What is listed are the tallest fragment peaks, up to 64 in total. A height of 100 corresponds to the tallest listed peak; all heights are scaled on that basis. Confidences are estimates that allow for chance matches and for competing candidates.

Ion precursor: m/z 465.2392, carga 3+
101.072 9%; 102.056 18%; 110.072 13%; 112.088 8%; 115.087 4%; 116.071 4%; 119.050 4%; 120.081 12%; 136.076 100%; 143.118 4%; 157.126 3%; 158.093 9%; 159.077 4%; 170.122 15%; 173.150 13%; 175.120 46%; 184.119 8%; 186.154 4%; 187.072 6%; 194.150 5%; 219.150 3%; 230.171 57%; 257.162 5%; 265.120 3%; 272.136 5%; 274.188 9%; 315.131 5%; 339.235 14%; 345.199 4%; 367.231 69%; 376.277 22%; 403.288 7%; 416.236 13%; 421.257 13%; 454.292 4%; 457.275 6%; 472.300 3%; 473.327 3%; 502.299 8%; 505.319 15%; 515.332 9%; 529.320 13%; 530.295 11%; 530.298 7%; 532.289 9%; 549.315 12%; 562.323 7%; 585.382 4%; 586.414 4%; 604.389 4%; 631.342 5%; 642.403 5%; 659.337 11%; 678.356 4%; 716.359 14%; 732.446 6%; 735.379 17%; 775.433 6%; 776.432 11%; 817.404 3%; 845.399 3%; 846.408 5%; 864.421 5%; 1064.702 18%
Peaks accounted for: 175.120: y1 +R, 274.188: y2 +V, 421.257: y3 +F, 549.315: y4 +Q, 678.356: y5 +E, 735.379: y6 +G, 864.421: y7 +E, 367.231: b1 +(+229.16)-H, 184.119: b1++, 530.295: b2 +Y, 659.337: b3 +E, 716.359: b4 +G, 845.399: b5 +E, 158.093: y1-NH3, 257.162: y2-NH3, 532.289: y4-NH3, 846.408: y7-H2O, 339.235: a1, 502.299: a2, 631.342: a3, 817.404: a5, 159.077: int EG-CO, 187.072: int EG, 315.131: int GEQ, 101.072: imm Q, 102.056: imm E, 110.072: imm H, 112.088: imm R-NH3, 120.081: imm F, 136.076: imm Y, 230.171: cleaved tag
Match: (+229.16)-HYEGEQFVR
Posterior probability: 99%
Theoretical neutral mass: 1392.6989 Da
Explained intensity: 68%
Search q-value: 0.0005
Protein match: N-acetyl-gamma-glutamyl-phosphate reductase (argC1, Q0KF49)
Precursor neutral mass: 1392.696 Da

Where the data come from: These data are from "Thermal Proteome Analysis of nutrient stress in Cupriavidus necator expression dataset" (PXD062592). Species of origin: Cupriavidus necator H16. The sample: strain: H16; material: cells. For digestion, trypsin was used. Acquisition was done on Q Exactive. Processing: isotope clusters collapsed and converted to charge 1; other peaks left as measured.